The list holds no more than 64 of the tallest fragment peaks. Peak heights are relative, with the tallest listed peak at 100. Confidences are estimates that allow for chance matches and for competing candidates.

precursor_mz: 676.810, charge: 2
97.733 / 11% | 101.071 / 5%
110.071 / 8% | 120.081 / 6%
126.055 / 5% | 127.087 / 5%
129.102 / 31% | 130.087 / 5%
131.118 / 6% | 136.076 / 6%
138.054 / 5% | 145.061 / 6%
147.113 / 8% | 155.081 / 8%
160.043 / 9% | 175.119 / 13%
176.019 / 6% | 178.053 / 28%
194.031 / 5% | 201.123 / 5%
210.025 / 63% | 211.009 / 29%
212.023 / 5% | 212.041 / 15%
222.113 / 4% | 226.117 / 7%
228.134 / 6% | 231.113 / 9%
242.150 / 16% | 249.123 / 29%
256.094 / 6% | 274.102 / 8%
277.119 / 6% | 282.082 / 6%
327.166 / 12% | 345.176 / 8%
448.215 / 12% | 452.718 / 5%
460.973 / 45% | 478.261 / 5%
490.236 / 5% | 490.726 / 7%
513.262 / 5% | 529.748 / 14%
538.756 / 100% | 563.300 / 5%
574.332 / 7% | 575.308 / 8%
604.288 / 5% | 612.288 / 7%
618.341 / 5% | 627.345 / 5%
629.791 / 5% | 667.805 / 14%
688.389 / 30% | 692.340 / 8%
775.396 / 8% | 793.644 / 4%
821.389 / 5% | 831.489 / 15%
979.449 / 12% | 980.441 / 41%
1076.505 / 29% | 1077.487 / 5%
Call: EFPGTEEEKMR
Certainty: very strong, 99%
Runners-up: none found
Formula: C57H89N15O21S
Calculated monoisotopic mass: 1351.6078 Da
Intensity explained: 31%
Bonds covered: 7 of 10
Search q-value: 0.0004
Source protein: ABC transporter F family member 1 (ABCF1, Q9FJH6)
Residues: 469-479
Peak annotations:
538.756 → y9²⁺
1076.505 → y9
249.123 → a2
667.805 → precursor-H2O²⁺
529.748 → y9-H2O²⁺
175.119 → y1
979.449 → y8
692.340 → y5
612.288 → y10²⁺
120.081 → Imm-F
277.119 → b2
490.236 → y8²⁺
821.389 → y6
563.300 → y4
452.718 → y7-H2O²⁺

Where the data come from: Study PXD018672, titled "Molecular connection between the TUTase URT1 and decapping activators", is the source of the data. The sample was prepared from Arabidopsis thaliana. Proteolysis: trypsin.